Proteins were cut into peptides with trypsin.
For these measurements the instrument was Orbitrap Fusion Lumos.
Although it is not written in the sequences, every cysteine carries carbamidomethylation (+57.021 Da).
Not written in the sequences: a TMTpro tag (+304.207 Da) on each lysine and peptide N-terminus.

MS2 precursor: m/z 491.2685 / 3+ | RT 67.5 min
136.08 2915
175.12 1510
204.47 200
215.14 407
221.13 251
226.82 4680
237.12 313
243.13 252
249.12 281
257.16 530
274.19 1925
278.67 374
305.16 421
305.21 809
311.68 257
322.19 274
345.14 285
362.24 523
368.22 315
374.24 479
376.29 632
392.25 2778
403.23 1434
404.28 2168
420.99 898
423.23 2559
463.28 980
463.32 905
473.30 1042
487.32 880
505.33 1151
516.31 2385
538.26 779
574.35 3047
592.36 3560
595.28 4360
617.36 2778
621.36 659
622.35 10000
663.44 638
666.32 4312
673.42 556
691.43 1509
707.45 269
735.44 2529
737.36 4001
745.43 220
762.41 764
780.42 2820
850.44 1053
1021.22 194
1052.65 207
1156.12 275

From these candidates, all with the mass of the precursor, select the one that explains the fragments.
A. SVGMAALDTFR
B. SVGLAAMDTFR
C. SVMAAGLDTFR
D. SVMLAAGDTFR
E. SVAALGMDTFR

D
Matched ions (b and y): 5 for A, 5 for B, 7 for C, 11 for D and 5 for E.

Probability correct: 99%
Interpreted peaks: 175.12: y1; 322.19: y2; 423.23: y3; 538.26: y4; 595.28: y5; 666.32: y6; 737.36: y7; 850.44: y8; 392.25: b1; 622.35: b3; 735.44: b4; 305.16: y2-17; 473.30: b2-18; 463.32: a2; 707.45: a4; 221.13: internal-TF-28; 249.12: internal-TF; 345.14: internal-AGDT; 305.21: tag ion
Further peaks fit a co-eluting peptide: VTSVYTLEVR (3+, m/z 490.95): 274.19: y2; 403.23: y3; 505.33: b2; 516.31: y4; 592.36: b3; 617.36: y5; 691.43: b4; 780.42: y6